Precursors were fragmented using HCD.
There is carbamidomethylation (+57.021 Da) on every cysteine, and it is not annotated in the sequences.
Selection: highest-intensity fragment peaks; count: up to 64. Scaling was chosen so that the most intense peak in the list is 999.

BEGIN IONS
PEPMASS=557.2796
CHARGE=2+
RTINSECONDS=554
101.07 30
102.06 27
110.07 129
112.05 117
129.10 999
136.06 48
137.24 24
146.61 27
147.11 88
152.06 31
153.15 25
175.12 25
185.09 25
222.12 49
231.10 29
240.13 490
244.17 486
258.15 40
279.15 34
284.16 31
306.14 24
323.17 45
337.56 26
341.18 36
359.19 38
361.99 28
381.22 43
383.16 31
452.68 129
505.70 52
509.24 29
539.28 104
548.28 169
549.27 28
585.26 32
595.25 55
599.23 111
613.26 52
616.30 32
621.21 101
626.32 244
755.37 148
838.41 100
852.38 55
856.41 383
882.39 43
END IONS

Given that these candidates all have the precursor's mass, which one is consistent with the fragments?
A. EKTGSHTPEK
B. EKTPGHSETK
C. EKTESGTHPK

Final answer: C, EKTESGTHPK. Compare the matched b and y ions: 6 for A, 5 for B and 8 for C.

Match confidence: 99%
Explained peaks:
m/z 102.06: a1+
m/z 110.07: immonium H
m/z 129.10: y1-H2O+
m/z 147.11: y1+
m/z 231.10: int(TE)
m/z 240.13: b2-H2O+
m/z 244.17: y2+
m/z 258.15: b2+
m/z 341.18: b3-H2O+
m/z 359.19: b3+
m/z 381.22: y3+
m/z 383.16: int(SGTH)
m/z 548.28: parent-H2O++
m/z 626.32: y6+
m/z 755.37: y7+
m/z 838.41: y8-H2O+
m/z 852.38: b8-H2O+
m/z 856.41: y8+